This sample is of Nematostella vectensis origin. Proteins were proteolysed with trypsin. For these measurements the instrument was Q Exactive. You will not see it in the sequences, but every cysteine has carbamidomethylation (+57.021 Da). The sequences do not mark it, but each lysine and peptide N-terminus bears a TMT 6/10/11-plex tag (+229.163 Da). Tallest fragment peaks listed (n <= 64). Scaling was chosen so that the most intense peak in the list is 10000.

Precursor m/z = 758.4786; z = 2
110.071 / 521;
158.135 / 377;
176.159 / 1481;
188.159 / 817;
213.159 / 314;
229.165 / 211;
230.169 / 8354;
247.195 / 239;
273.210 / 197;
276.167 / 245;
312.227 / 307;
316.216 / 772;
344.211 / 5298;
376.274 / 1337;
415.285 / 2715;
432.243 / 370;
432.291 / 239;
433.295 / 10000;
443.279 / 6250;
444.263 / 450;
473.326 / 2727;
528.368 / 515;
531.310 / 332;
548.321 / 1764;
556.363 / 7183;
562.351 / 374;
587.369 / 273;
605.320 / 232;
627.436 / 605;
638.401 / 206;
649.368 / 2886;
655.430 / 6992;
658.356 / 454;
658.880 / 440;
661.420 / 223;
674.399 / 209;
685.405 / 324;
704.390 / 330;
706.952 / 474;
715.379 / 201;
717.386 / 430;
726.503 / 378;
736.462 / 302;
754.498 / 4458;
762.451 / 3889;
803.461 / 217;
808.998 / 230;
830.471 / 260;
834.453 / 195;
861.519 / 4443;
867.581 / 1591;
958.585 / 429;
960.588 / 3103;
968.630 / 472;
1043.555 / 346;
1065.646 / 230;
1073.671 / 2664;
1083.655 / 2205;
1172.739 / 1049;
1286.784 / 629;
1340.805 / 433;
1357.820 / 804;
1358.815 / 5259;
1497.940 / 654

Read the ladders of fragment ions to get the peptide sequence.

The 2+ precursor at m/z 758.4786 corresponds to a neutral mass of 1514.943 Da.

Reading the y ions from the C-terminus, with water plus a proton (19.018) as the start:
y1 376.274: +357.256 = K(+229.16)
y2 433.295: +57.021 = G
y3 548.321: +115.026 = D
y4 649.368: +101.047 = T
y5 762.451: +113.083 = L/I
y6 861.519: +99.068 = V
y7 960.588: +99.069 = V
y8 1073.671: +113.083 = L/I
y9 1172.739: +99.068 = V
The last y ion falls 343.21 short of MH+, which corresponds to N with the terminal +229.16

b ions read from the N-terminal end; the starting point is a proton (1.007):
b1 344.211: +343.204 = N with the terminal +229.16
b2 443.279: +99.068 = V
b3 556.363: +113.084 = L/I
b4 655.430: +99.067 = V
b5 754.498: +99.068 = V
b6 867.581: +113.083 = L/I
b7 968.630: +101.049 = T
b8 1083.655: +115.025 = D
From the end of the b ladder to the whole peptide (MH+, less water): 414.28 = a gap that fits G + K(+229.16) (order open)

The matching sequence is NVLVVLTDGK, which has a calculated mass of 1514.944 Da. The masses do not tell L from I, so that choice is not read from the ladders.

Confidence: 99%
Ions assigned:
* 376.27 = y1+
* 433.30 = y2+
* 548.32 = y3+
* 649.37 = y4+
* 762.45 = y5+
* 861.52 = y6+
* 960.59 = y7+
* 1073.67 = y8+
* 1172.74 = y9+
* 344.21 = b1+
* 443.28 = b2+
* 556.36 = b3+
* 655.43 = b4+
* 754.50 = b5+
* 867.58 = b6+
* 968.63 = b7+
* 1083.66 = b8+
* 638.40 = b4-NH3+
* 1065.65 = b8-H2O+
* 316.22 = a1+
* 415.29 = a2+
* 528.37 = a3+
* 627.44 = a4+
* 726.50 = a5+
* 213.16 = int. VL
* 312.23 = int. VLV
* 230.17 = intact tag